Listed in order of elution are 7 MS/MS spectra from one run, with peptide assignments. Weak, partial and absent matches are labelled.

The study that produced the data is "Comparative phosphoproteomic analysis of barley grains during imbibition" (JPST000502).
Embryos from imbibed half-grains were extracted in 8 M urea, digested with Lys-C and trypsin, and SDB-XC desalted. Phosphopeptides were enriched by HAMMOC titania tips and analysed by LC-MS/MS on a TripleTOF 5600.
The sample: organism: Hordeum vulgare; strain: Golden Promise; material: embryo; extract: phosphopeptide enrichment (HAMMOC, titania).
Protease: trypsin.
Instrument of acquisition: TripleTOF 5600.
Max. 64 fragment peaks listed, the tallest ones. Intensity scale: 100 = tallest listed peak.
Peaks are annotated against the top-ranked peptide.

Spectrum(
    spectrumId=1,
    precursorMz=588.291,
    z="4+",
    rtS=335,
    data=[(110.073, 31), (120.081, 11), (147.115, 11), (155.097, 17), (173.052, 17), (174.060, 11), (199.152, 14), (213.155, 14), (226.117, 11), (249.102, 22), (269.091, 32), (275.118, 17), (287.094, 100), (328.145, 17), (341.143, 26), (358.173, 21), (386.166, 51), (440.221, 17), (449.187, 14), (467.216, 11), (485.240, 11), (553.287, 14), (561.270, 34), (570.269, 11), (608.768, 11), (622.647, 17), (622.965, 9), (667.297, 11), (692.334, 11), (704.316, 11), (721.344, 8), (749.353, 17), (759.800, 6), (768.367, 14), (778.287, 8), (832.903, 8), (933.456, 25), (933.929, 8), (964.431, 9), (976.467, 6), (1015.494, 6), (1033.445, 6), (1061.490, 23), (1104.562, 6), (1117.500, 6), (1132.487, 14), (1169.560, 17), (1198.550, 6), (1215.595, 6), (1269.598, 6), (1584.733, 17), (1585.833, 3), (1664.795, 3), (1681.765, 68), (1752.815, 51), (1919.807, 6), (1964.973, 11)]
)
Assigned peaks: {"287.094": "b3+", "1681.765": "y13+", "386.166": "b4+", "1752.815": "y14+", "561.270": "y13+++", "269.091": "b3-H2O+", "110.073": "immonium H", "933.456": "y15++", "358.173": "a4+", "622.647": "y15+++", "749.353": "y11++", "1584.733": "y12+", "1964.973": "y16+", "120.081": "immonium F", "147.115": "y1+", "467.216": "b5-H2O+", "485.240": "b5+", "692.334": "y10++", "622.965": "b17+++", "933.929": "b17++", "1015.494": "y7+", "1269.598": "y9-NH3+"}
Putative peptide: DGNVVLAPSNPRDEHQHW[+3.9949]FK (prob. 0.75) or something unlisted (prob. 0.25)

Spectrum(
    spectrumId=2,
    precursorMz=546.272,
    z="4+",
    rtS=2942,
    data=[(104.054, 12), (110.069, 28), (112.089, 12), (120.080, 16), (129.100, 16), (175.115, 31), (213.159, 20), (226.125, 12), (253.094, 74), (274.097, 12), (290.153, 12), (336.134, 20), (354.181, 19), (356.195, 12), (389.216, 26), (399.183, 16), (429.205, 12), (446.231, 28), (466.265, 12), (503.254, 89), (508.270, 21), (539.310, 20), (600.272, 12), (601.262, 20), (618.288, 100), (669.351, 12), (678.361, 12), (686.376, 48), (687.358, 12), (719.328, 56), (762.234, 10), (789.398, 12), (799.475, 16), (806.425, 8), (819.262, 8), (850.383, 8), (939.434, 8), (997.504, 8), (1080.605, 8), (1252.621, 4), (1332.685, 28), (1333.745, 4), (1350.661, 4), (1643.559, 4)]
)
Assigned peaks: {"618.288": "y6+", "503.254": "y5+", "253.094": "b2+", "719.328": "y7+", "1332.685": "b12+", "446.231": "y4+", "110.069": "immonium H", "389.216": "y3+", "508.270": "b9-H2O++", "601.262": "y6-NH3+", "213.159": "int. VL", "336.134": "b3-H2O+", "104.054": "immonium M", "112.089": "immonium R-NH3", "290.153": "b5++", "356.195": "int. VQQ", "429.205": "y4-NH3+", "600.272": "y6-H2O+", "678.361": "b6+", "789.398": "b7-NH3+", "806.425": "b7+", "850.383": "y8+"}
Putative peptide: DHTKPVQQVLADMTN[+0.9840]GGVDR (prob. 0.99)
Modifications: deamidation on N15
Bond coverage: 10 of 19

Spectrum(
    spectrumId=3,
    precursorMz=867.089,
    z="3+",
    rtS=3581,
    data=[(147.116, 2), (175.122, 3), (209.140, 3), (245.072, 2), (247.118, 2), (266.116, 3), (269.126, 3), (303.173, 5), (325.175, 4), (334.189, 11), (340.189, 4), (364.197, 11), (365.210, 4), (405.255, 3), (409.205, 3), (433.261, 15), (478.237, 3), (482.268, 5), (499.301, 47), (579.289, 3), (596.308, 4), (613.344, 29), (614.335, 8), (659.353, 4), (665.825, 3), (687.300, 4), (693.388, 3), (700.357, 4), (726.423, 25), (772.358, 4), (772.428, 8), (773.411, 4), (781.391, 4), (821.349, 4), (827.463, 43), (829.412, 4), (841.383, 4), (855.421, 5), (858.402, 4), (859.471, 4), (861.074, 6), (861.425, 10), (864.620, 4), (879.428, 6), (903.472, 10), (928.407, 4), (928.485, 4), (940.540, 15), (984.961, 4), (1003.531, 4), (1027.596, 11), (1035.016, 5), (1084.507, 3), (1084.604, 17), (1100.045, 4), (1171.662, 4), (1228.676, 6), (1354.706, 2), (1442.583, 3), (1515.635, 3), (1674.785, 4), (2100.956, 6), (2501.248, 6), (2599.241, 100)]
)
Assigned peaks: {"499.301": "y4+", "827.463": "y7+", "613.344": "y5+", "726.423": "y6+", "1084.604": "y10+", "940.540": "y8+", "433.261": "b4+", "334.189": "b3+", "1027.596": "y9+", "861.425": "p-NH3+++", "772.428": "b7+", "1228.676": "y12+", "2100.956": "b22+", "861.074": "p-H2O+++", "482.268": "y4-NH3+", "303.173": "y2+", "1035.016": "y22-H3PO4++", "659.353": "b6+", "821.349": "b18-H2O++", "1674.785": "b19-H3PO4+", "1171.662": "y11+", "859.471": "b8+", "928.407": "b20-H2O++", "928.485": "b9-H2O+", "984.961": "b21-H2O++", "596.308": "y5-NH3+", "340.189": "int. PEL", "1003.531": "b10+", "1100.045": "b24-H3PO4++", "175.122": "y1+", "665.825": "b15-H3PO4++", "1515.635": "b16+", "1354.706": "y14-H3PO4+"}
Putative peptide: PVHVPELSSGGSGS[+79.9663]GSGSLTLNPVQR (prob. 0.50) or PVHVPELSSGGS[+79.9663]GSGSGSLTLNPVQR (prob. 0.45)

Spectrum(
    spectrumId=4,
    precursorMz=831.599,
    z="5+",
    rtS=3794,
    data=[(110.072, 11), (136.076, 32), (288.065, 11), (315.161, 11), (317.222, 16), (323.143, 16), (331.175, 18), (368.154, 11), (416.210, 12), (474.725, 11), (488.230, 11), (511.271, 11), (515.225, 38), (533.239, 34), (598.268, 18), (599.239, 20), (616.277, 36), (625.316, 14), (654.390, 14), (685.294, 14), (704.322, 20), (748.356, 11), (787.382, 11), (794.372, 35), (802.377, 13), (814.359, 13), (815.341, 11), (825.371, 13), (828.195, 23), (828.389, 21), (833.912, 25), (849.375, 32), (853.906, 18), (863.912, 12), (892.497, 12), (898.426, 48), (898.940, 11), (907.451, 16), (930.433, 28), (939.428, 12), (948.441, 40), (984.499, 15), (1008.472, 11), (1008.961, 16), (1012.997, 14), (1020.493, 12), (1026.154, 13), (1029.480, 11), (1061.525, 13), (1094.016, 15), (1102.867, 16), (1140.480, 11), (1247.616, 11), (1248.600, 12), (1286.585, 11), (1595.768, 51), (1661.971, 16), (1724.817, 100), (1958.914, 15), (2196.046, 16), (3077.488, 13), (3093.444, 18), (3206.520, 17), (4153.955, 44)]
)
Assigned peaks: {"1724.817": "y13+", "898.426": "y14++", "4153.955": "p+", "948.441": "b9+", "515.225": "b5-H2O+", "616.277": "b6-H2O+", "533.239": "b5+", "849.375": "b8+", "136.076": "immonium Y", "930.433": "b9-H2O+", "828.195": "p-NH3^5", "828.389": "p-NH3^5 isotope", "853.906": "y13-H2O++", "3093.444": "y26+", "3206.520": "y27+", "317.222": "y3+", "2196.046": "b21+", "984.499": "b18++", "1094.016": "y18++", "1958.914": "y15+", "654.390": "y6+", "1012.997": "b19++", "1061.525": "b10+", "863.912": "b16++", "892.497": "y8+", "368.154": "b4-H2O+", "1008.472": "y16++", "110.072": "immonium H"}
Putative peptide: EAANFTSQVIIM[+15.9949]NHPGQIGNGYAPVLDC[+305.0682]HTSHIAVK (prob. 0.25) or EAANFTSQVIIMNHP[+15.9949]GQIGNGYAPVLDC[+305.0682]HTSHIAVK (prob. 0.10) or something unlisted (prob. 0.65)

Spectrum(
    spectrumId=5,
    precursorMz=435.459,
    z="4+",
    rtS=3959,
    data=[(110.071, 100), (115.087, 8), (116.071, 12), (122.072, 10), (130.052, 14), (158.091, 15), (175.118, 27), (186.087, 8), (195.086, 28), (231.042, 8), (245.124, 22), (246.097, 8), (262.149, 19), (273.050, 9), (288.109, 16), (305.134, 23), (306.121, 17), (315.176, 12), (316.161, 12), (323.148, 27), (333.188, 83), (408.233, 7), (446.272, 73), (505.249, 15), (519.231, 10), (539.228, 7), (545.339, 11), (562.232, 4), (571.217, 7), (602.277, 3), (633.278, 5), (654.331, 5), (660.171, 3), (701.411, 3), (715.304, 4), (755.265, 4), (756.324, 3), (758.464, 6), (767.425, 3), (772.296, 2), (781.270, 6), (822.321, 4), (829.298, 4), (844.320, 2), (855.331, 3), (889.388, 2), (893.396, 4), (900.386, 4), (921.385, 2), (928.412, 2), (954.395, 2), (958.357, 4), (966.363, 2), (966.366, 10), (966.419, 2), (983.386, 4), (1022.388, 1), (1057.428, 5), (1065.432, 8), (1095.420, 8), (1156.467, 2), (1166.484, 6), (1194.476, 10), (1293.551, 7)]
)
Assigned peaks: {"110.071": "immonium H", "333.188": "y3+", "446.272": "y4+", "195.086": "b2+", "323.148": "b3+", "175.118": "y1+", "305.134": "b3-H2O+", "245.124": "y2-NH3+", "262.149": "y2+", "306.121": "b3-NH3+", "158.091": "y1-NH3+", "316.161": "y3-NH3+", "315.176": "y3-H2O+", "545.339": "y5+", "1194.476": "b9+", "1095.420": "b8+", "186.087": "int. GQ", "1293.551": "b10+", "758.464": "y8+", "1166.484": "a9+", "844.320": "b5+"}
Putative peptide: HGQIC[+305.0682]HGGVVLASR (prob. 0.85) or something unlisted (prob. 0.15)
Modifications: glutathionylation on C5
Bond coverage: 10 of 13

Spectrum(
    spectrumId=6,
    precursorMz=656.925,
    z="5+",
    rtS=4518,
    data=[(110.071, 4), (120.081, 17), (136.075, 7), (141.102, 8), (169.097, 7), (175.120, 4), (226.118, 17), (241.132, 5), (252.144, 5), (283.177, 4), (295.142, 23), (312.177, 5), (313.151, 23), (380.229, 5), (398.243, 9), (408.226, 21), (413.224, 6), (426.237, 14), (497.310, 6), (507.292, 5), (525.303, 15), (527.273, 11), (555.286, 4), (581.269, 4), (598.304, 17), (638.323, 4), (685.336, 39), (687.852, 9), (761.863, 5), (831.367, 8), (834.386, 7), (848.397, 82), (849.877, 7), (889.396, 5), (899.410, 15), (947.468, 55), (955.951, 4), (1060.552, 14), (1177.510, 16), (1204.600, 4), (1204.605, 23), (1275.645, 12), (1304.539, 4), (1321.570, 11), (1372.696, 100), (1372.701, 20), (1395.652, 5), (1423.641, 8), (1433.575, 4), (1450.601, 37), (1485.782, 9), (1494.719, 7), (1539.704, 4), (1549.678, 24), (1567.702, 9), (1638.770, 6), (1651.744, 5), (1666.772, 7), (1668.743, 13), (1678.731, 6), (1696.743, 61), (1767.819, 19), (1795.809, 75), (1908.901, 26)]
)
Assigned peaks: {"1372.696": "y13+", "848.397": "y7+", "1795.809": "b13+", "1696.743": "b12+", "947.468": "y8+", "685.336": "y6+", "1450.601": "b10+", "1908.901": "b14+", "1549.678": "b11+", "1204.605": "y11+", "313.151": "int. PAGS", "1767.819": "a13+", "598.304": "y5+", "226.118": "int. PAG", "120.081": "immonium F", "525.303": "int. PAGSIV", "426.237": "int. PAGSI", "1060.552": "y9+", "1668.743": "a12+", "1275.645": "y12+", "527.273": "y4+", "1485.782": "y14+", "141.102": "int. PA-CO", "831.367": "y7-NH3+", "136.075": "immonium Y", "169.097": "int. PA", "413.224": "y3+", "1678.731": "b12-H2O+", "312.177": "y2+", "889.396": "b13-H2O++", "638.323": "y12++", "110.071": "immonium H", "175.120": "y1+", "1433.575": "b10-NH3+"}
Putative peptide: RESLC[+305.0682]VREGDVFVIPAGSIVYSANTHR (prob. 0.65) or something unlisted (prob. 0.35)

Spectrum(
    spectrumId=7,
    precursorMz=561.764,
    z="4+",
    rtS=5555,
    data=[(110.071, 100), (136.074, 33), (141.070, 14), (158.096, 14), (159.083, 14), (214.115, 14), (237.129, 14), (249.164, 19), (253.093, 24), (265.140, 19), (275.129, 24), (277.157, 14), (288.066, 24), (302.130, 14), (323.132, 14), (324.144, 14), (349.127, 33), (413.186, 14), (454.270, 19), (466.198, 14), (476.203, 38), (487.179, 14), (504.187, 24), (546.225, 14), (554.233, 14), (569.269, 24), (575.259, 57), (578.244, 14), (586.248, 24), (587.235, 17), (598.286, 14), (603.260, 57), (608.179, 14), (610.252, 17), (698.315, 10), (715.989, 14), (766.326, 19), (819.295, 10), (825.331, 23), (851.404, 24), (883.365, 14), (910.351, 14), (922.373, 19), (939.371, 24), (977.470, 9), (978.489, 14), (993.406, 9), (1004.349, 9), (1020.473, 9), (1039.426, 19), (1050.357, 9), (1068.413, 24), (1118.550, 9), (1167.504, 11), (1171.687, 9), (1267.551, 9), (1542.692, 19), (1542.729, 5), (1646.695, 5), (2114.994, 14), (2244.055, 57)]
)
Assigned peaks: none made
Putative peptide: not identified